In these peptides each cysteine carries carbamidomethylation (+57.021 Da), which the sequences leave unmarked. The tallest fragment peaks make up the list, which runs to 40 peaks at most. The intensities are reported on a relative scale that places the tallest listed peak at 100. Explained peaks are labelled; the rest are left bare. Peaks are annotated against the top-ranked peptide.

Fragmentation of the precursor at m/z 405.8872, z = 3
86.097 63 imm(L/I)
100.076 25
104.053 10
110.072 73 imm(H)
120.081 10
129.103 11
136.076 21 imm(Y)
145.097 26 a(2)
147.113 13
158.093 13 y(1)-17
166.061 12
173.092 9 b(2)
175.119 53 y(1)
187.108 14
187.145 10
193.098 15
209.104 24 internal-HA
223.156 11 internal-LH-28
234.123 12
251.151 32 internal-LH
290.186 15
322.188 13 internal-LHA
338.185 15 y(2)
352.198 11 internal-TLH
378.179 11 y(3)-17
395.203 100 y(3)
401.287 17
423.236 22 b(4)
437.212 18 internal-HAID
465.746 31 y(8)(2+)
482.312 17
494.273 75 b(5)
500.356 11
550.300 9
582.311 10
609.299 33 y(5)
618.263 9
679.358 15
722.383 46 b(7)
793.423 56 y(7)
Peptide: ATLHAIDVGYR, very strong, 99%
PTMs: none
Formula: C54H86N16O16
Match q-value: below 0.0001
Residues whose order the peaks leave open: A1-T2

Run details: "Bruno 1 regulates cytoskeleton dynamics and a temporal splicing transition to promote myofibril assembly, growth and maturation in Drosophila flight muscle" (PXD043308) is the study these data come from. The biological source of the sample is Drosophila melanogaster. Experimental condition: material: flight muscle. Digestion enzyme: trypsin. Fragmentation by HCD; spectra measured on Q Exactive HF.